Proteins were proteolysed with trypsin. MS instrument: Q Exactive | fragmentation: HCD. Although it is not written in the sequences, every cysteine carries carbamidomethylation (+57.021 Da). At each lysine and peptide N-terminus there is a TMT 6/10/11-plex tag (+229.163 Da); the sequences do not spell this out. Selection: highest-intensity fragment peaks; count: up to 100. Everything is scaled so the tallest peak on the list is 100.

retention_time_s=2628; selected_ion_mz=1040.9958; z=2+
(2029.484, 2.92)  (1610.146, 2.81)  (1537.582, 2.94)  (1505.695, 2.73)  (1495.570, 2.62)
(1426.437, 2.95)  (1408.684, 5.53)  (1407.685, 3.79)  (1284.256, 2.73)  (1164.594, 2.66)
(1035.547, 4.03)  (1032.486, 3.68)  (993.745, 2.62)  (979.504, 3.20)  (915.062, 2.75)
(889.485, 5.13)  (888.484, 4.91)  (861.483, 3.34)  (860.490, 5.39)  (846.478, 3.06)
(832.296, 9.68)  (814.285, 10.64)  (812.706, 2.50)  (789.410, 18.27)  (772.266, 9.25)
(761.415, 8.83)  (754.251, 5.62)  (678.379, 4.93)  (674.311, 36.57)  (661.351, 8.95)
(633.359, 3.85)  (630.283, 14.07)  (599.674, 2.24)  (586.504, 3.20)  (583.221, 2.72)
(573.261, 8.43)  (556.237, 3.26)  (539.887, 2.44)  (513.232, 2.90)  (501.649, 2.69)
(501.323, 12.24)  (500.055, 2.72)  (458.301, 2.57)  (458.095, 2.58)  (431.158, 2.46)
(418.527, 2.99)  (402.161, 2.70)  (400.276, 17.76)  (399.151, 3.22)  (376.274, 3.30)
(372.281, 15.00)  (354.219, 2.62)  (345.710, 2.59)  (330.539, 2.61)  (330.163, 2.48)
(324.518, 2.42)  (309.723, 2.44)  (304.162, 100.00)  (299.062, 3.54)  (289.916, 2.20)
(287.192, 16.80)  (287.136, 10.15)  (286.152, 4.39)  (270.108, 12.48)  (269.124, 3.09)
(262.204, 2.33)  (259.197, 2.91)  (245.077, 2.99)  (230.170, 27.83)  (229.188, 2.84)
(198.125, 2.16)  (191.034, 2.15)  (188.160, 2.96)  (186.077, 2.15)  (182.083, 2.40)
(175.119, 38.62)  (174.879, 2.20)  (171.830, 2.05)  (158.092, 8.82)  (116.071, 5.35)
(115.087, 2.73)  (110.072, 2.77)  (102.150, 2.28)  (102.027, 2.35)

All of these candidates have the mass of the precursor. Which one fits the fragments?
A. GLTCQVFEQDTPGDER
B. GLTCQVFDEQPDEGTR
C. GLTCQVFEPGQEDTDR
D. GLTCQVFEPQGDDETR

GLTCQVFEQDTPGDER, option A. b and y ions with a match: 13 for A, 10 for B, 9 for C and 9 for D.

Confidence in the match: 99%
Fragment ions: 158.092 (y1-NH3); 175.119 (y1); 230.170 (intact tag); 245.077 (internal DE); 259.197 (a1); 270.108 (internal PGD); 286.152 (y2-H2O); 287.136 (y2-NH3); 287.192 (b1); 304.162 (y2); 372.281 (a2); 399.151 (internal PGDE); 400.276 (b2); 402.161 (y3-NH3); 501.323 (b3); 556.237 (y5-NH3); 573.261 (y5); 633.359 (a4); 661.351 (b4); 674.311 (y6); 761.415 (a5); 789.410 (b5); 860.490 (a6); 888.484 (b6); 889.485 (b6+i); 1032.486 (prec-NH3^2); 1035.547 (b7); 1164.594 (b8); 1407.685 (b10); 1408.684 (b10+i)